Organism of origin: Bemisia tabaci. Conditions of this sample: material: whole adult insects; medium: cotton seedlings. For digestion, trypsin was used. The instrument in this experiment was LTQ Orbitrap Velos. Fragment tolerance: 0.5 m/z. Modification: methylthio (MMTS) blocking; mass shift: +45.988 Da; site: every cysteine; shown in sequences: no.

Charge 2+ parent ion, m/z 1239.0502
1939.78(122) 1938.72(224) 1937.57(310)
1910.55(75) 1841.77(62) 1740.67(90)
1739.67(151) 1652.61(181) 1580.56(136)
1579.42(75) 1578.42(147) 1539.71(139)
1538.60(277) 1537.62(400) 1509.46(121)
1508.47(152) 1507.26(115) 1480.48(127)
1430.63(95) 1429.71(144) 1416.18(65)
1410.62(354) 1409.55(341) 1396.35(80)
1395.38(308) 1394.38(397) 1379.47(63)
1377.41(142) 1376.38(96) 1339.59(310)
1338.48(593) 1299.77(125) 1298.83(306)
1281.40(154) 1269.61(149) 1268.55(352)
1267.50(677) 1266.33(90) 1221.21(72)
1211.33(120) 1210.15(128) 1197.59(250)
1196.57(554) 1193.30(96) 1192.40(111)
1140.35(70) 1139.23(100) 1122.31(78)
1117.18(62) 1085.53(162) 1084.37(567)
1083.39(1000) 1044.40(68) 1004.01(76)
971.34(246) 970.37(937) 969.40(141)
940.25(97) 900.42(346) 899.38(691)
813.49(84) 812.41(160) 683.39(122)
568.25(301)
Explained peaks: y4 568.25, y5 683.39, y6 812.41, y7 899.38, y8 970.37, y9 1083.39, y10 1196.57, y11 1267.50, y12 1338.48, y13 1409.55, y14 1480.48, y15 1537.62, y16 1652.61, y17 1739.67, y19 1937.57, y19++ 969.40, y20++ 1044.40, b8 940.25, b11 1139.23, b12 1210.15, b13 1281.40, b14 1394.38, b15 1507.26, b16 1578.42, b11-NH3 1122.31, b12-H2O 1192.40, b14-H2O 1376.38, b14-NH3 1377.41, y6 isotope 813.49, y7 isotope 900.42, y8 isotope 971.34, y9 isotope 1084.37, b11 isotope 1140.35, y10 isotope 1197.59, b12 isotope 1211.33, y11 isotope 1268.55, y12 isotope 1339.59, b14 isotope 1395.38, y13 isotope 1410.62, y15 isotope 1538.60, b16 isotope 1579.42, y17 isotope 1740.67, y19 isotope 1938.72
Rank 1: LQCCPTSDGAAAAILASEDFVFR
Est. probability: 99%
Intensity explained: 83%